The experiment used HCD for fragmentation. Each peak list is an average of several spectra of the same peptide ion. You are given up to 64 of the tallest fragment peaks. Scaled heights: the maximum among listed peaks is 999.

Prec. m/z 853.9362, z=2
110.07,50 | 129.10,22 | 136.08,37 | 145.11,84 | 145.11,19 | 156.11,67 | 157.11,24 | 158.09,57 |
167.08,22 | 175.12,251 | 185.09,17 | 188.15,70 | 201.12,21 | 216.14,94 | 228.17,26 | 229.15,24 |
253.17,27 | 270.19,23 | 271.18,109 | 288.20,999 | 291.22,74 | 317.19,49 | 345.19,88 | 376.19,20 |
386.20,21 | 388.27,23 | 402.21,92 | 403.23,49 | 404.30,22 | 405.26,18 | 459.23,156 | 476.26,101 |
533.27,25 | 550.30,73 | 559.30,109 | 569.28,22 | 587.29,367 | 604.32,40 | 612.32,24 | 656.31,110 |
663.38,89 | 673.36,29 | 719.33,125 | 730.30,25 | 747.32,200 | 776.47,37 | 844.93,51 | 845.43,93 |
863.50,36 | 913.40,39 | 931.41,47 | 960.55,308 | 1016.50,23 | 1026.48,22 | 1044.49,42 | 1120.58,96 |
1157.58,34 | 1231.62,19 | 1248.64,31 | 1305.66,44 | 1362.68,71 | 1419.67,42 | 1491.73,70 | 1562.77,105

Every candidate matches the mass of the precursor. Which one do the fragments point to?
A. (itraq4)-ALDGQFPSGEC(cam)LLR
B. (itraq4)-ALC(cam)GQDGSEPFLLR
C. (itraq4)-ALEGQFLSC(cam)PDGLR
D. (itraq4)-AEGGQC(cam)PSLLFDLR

The answer is D. Matching b and y ions: 5 for A, 5 for B, 7 for C and 23 for D.

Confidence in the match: secure, 99%
Assignments: [(145.11, "whole tag"), (157.11, "y_1-H2O"), (158.09, "y_1-NH3"), (167.08, "int(PS-H2O)"), (175.12, "y_1"), (185.09, "int(PS)"), (188.15, "a_1"), (201.12, "int(SL)"), (216.14, "b_1"), (270.19, "y_2-H2O"), (271.18, "y_2-NH3"), (288.20, "y_2"), (317.19, "a_2"), (345.19, "b_2"), (376.19, "int(LFD)"), (386.20, "y_3-NH3"), (402.21, "b_3"), (403.23, "y_3"), (459.23, "b_4"), (533.27, "y_4-NH3"), (550.30, "y_4"), (559.30, "a_5"), (569.28, "b_5-H2O"), (587.29, "b_5"), (663.38, "y_5"), (673.36, "int(PSLLFD)"), (719.33, "a_6"), (730.30, "b_6-NH3"), (747.32, "b_6"), (776.47, "y_6"), (844.93, "parent-H2O^2"), (845.43, "parent-NH3^2"), (863.50, "y_7"), (913.40, "b_8-H2O"), (931.41, "b_8"), (960.55, "y_8"), (1016.50, "a_9"), (1026.48, "b_9-H2O"), (1044.49, "b_9"), (1120.58, "y_9"), (1157.58, "b_10"), (1231.62, "y_10-NH3"), (1248.64, "y_10"), (1305.66, "y_11"), (1362.68, "y_12"), (1419.67, "b_12"), (1491.73, "y_13")]